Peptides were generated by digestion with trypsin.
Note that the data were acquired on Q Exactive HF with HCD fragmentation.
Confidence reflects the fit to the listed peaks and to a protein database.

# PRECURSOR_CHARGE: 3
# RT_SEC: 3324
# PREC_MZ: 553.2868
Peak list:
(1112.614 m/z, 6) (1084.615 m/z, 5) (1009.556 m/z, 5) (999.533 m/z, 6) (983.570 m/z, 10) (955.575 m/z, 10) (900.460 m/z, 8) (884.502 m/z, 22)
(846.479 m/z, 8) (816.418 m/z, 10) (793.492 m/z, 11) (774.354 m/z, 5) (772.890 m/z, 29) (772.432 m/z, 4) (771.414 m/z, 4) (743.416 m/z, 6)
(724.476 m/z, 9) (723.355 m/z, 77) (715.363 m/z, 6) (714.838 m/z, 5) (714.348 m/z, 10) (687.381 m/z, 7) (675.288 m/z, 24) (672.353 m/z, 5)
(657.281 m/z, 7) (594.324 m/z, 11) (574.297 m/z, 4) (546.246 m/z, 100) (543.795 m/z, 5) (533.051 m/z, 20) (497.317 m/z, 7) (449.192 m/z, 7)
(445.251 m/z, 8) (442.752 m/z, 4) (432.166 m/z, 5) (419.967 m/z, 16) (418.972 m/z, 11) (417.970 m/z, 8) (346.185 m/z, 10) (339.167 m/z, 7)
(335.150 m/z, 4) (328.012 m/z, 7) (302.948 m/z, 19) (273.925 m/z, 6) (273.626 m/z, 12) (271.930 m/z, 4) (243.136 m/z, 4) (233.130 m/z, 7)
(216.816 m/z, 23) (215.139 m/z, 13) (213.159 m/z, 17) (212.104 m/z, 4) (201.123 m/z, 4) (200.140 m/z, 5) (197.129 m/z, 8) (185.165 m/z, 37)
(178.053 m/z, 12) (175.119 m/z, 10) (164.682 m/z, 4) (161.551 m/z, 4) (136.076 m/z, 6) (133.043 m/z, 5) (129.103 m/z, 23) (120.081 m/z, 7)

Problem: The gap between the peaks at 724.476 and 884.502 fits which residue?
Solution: Gap 160.026: cysteine (C) with carbamidomethylation, residue mass 160.031.

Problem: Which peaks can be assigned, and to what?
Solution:
546.246  y4
723.355  y11^2
185.165  a2
772.890  y12^2
675.288  y5
884.502  b7
213.159  b2
215.139  LE-28 internal
273.626  y4^2
983.570  b8
955.575  a8
175.119  y1
714.348  y11-18^2
724.476  b6
449.192  y3
657.281  y5-18
1112.614  b9
774.354  y6
1084.615  a9
133.043  imm. C(cam)
714.838  y11-17^2
432.166  y3-17
243.136  LE internal
335.150  y2
212.104  PN internal
442.752  b7^2

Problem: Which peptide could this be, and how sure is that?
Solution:
- IVLRLEC(+57.02)VEPNC(+57.02)R, probability 0.99

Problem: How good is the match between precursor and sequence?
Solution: Calc. m/z 553.2886, error -3.3 ppm.

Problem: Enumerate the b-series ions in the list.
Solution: b2, b6, b7, b8 and b9.